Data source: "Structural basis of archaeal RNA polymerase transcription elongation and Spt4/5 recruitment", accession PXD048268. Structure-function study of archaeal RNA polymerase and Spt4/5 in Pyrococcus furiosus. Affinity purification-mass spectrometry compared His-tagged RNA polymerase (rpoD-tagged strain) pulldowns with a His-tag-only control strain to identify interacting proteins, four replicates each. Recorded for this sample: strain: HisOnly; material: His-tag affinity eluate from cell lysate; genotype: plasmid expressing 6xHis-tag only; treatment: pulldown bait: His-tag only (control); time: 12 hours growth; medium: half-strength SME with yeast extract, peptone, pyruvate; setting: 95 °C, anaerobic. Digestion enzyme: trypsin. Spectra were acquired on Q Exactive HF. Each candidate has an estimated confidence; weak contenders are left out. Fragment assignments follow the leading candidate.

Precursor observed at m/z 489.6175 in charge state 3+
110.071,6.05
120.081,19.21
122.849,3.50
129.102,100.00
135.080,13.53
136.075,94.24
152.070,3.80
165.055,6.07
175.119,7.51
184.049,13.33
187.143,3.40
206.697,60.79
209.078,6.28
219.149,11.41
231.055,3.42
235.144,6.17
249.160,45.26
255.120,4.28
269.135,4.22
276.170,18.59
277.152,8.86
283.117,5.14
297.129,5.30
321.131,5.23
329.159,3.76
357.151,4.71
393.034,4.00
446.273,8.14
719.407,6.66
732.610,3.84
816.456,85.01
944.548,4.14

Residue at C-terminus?
It is arginine (R).

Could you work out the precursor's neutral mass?
Applying (m/z − 1.00728) × 3 yields 1465.831 Da.

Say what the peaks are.
175.119 y1
446.273 y4
719.407 y7
816.456 y8
944.548 y9
277.152 b2
249.160 a2
276.170 int(FK)
120.081 immonium F
136.075 immonium Y

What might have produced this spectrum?
LYVFKPSSVTIGR - 0.99

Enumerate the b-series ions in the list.
b2.

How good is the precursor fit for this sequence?
The deviation from the calculated m/z of 489.6170 is +0.9 ppm.

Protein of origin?
Lipoate-protein ligase a (PF1374, Q8U153), residues 46 to 58; number of other genes with the same peptide: 1.